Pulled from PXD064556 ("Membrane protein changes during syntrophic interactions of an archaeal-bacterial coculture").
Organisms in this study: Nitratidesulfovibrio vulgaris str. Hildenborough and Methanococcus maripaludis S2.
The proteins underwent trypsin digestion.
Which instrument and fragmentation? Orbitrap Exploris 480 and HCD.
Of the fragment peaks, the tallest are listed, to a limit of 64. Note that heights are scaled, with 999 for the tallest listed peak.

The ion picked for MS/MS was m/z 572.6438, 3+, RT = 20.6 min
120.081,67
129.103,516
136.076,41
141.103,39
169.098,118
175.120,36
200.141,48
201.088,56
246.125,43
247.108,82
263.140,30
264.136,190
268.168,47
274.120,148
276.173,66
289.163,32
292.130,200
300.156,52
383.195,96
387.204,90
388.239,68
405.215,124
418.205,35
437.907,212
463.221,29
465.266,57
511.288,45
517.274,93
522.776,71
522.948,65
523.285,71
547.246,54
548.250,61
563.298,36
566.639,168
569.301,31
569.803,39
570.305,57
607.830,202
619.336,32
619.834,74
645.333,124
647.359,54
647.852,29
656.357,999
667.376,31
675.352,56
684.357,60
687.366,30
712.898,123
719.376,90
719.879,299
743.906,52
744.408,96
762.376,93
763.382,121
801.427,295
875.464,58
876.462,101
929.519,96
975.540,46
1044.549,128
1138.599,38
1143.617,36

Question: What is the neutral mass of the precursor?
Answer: By the relation M = (m/z − 1.00728) × 3, M is 1714.910 Da.

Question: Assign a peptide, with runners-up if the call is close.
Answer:
1. QYIPAVDKGVQEAAAR	99%

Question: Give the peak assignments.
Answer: y_1 at 175.120; y_5 at 517.274; y_6 at 645.333; y_7 at 744.408; y_8 at 801.427; y_9 at 929.519; y_9++ at 465.266; y_10 at 1044.549; y_10++ at 522.776; y_11 at 1143.617; y_12++ at 607.830; y_13++ at 656.357; y_13+++ at 437.907; y_14++ at 712.898; b_2 at 292.130; b_3 at 405.215; y_13-H2O++ at 647.359; y_13-NH3++ at 647.852; b_2-H2O at 274.120; b_3-H2O at 387.204; a_2 at 264.136; parent-H2O+++ at 566.639; PA-CO internal at 141.103; PA internal at 169.098; EA internal at 201.088; PAV internal at 268.168; PAVD internal at 383.195; PAVDK internal at 511.288; Y immonium at 136.076
Further peaks fit a co-eluting peptide: FKAEVYVLSKEEGGR [z=3] - b_2 at 276.173; y_3 at 289.163; y_4 at 418.205; y_5 at 547.246; y_7 at 762.376; y_8 at 875.464